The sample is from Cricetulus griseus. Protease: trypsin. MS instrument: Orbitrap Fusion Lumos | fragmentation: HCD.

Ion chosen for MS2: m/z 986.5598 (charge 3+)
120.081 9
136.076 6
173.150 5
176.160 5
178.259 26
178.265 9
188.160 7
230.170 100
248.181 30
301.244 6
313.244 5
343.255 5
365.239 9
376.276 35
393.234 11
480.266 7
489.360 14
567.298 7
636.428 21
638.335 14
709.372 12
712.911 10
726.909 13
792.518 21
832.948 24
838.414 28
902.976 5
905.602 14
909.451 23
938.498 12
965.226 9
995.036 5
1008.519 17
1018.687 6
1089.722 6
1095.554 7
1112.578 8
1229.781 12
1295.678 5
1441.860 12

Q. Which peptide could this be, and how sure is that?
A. (+229.16)-YSSAAEAVSK(+229.16)PDGM(+15.99)AILGVFLK(+229.16)
Conf.: very high

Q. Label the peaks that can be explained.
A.
ion	m/z
cleaved tag	230.17
y1	376.28
b6	838.41
b12^2+	832.95
b7	909.45
y5	792.52
y3	636.43
b8	1008.52
y6	905.60
b4	638.34
y2	489.36
b10^2+	726.91
y12-64	1441.86
b5	709.37
y10-64	1229.78
b1	393.23
precursor-64^3+	965.23
imm F	120.08
a1	365.24
b3	567.30
b2	480.27
b9	1095.55
y8	1089.72
y7	1018.69
imm Y	136.08

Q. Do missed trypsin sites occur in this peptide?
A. No, none.

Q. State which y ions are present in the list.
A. y1, y2, y3, y5, y6, y7 and y8.